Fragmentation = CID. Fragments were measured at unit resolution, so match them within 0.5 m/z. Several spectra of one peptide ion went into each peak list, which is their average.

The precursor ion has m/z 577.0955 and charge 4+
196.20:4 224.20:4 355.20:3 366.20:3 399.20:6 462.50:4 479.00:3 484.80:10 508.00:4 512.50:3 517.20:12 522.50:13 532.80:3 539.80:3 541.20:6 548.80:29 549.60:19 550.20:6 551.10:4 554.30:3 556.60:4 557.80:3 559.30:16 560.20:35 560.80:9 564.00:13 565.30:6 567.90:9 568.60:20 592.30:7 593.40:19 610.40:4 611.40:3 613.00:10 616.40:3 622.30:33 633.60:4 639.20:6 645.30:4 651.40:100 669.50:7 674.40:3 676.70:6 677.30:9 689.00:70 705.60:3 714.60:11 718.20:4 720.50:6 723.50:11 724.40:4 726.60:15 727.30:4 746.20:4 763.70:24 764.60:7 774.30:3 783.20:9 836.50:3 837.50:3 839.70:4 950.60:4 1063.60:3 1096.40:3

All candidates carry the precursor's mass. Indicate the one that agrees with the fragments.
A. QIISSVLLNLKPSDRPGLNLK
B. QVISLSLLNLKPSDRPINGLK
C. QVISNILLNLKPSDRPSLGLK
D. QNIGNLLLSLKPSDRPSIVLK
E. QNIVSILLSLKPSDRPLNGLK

Choose A, QIISSVLLNLKPSDRPGLNLK.

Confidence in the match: very strong
Fragment assignments: 224.20: b2-H2O; 355.20: b3; 484.80: y13+++ or b9++; 522.50: y14+++; 548.80: y10++; 560.20: y15+++; 593.40: y16+++; 610.40: b6-H2O; 613.00: y11++; 622.30: y17+++; 651.40: y18+++; 669.50: y12++; 689.00: y19+++; 723.50: b7-H2O; 726.60: y13++ or y20+++; 783.20: y14++; 836.50: b8-H2O; 839.70: y15++; 950.60: b9-H2O